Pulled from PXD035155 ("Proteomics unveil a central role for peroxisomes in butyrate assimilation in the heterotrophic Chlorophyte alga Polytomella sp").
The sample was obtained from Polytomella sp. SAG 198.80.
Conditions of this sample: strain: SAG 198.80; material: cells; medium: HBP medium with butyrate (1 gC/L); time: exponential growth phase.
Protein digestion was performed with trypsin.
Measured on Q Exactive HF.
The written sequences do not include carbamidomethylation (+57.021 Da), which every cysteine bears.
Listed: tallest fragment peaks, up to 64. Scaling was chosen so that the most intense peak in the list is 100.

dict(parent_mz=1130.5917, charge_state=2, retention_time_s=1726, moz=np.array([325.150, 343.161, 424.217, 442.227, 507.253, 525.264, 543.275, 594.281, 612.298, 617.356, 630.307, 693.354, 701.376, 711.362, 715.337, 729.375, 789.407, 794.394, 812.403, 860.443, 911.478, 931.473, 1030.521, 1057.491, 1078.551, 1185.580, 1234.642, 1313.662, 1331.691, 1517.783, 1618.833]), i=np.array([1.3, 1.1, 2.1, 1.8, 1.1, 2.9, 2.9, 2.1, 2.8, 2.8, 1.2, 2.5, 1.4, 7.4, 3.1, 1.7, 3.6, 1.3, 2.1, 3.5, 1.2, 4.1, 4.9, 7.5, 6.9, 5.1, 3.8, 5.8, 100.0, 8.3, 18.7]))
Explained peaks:
| m/z | ion |
|---|---|
| 343.16 | int. DVQ |
| 424.22 | b5-H2O |
| 442.23 | b5 |
| 525.26 | b6-H2O |
| 543.28 | b6 |
| 617.36 | y5 |
| 789.41 | y7 |
| 812.40 | b9-H2O |
| 860.44 | y8 |
| 911.48 | b10-H2O |
| 931.47 | y9 |
| 1030.52 | y21²⁺ |
| 1078.55 | y10 |
| 1234.64 | y12 |
| 1313.66 | y13-H2O |
| 1331.69 | y13 |
| 1517.78 | y15 |
| 1618.83 | y16 |
Peptide candidates:
#1 TVPGSTVTSVPGVFAAGDVQDKK	99%
Modifications: none; Formula: C99H162N26O34; Precursor error: -2.6 ppm; Bonds covered: 12 of 22; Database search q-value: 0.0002; From protein: Thioredoxin reductase (PPAR00522_LOCUS14287, A0A7S0V3V0); Position in protein: 274-296; Observed mass: 2259.169 Da; Stretches of unproven order: T1-V2, P3-S5, S9-V10, G12-V13, G17-D18, V19-K23